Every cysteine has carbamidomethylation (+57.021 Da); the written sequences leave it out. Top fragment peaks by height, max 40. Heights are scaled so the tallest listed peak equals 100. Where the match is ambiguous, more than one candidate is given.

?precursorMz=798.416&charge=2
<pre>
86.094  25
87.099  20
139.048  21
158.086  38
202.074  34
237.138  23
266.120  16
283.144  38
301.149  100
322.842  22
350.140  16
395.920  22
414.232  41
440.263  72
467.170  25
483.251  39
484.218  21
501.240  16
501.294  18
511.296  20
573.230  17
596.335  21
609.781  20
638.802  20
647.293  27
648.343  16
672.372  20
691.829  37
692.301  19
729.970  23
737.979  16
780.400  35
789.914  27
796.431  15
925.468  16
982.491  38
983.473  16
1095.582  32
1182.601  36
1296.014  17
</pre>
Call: [Carbamyl]-GTVISIGEDAVAHGVK (0.85)
Modified residues: carbamylation on the N-terminus
Elemental formula: C68H114N20O24
Calculated monoisotopic mass: 1594.8315 Da
Share of listed intensity explained: 49%
Cleavages seen: 8 of 15
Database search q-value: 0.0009
Observed mass: 1594.817 Da
Order not shown by the fragments: G1-V3, D9-V11, H13-K16
Matched peaks:
| m/z | ion |
|---|---|
| 440.263 | y4+ |
| 511.296 | y5+ |
| 796.431 | y8+ |
| 925.468 | y9+ |
| 982.491 | y10+ |
| 1095.582 | y11+ |
| 1182.601 | y12+ |
| 648.343 | y13++ |
| 301.149 | b3+ |
| 414.232 | b4+ |
| 283.144 | b3-H2O+ |
| 483.251 | b5-H2O+ |
| 596.335 | b6-H2O+ |
| 789.914 | precursor-NH3++ |
| 86.094 | imm. L/I |

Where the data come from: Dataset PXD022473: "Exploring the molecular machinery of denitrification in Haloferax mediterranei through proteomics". Species sampled: Haloferax mediterranei ATCC 33500. The sample: strain: R-4 (ATCC 33500); material: membrane fraction (detergent micelles); genotype: wild type; treatment: anaerobic with 50 mM nitrate (denitrifying); time: 6 days anaerobic incubation; medium: 20% salt water with 0.5% yeast extract; extract: Triton X-100 solubilised membrane proteins; method: reversed-phase peptide LC, positive ESI QTOF, Auto MS/MS. The protease used was trypsin. Fragmentation was carried out by CID.